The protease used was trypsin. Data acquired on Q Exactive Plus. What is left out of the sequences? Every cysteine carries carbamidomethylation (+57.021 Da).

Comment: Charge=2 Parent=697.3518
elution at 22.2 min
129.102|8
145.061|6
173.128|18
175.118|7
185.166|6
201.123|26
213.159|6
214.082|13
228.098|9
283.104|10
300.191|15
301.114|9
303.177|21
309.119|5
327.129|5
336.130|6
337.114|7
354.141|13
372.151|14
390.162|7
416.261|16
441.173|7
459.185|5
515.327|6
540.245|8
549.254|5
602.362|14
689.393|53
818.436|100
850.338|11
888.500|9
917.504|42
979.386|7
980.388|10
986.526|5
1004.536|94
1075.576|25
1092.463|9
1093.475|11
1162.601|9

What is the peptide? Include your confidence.
GSSSASVESSVIGAR
Probability: 99%
Other contenders: n/a

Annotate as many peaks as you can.
145.061 (b2), 175.118 (y1), 185.166 (int(VI-CO)), 213.159 (int(VI)), 214.082 (b3-H2O), 300.191 (int(SVI)), 301.114 (b4-H2O), 303.177 (y3), 372.151 (b5-H2O), 390.162 (b5), 416.261 (y4), 459.185 (b6-H2O), 515.327 (y5), 602.362 (y6), 689.393 (y7), 818.436 (y8), 917.504 (y9), 986.526 (y10-H2O), 1004.536 (y10), 1075.576 (y11), 1162.601 (y12)

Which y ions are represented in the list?
y1, y3, y4, y5, y6, y7, y8, y9, y10, y11 and y12.

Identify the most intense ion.
Ion: y8. m/z: 818.436. Corresponds to the last 8 residues (ESSVIGAR), charge 1+.

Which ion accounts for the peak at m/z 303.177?
m/z 303.177 = y3; the last 3 residues (GAR), charge 1+.

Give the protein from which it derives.
Cytochrome c oxidase subunit 4 (NEZAVI_LOCUS3467, A0A9P0EA43), residues 17 to 31.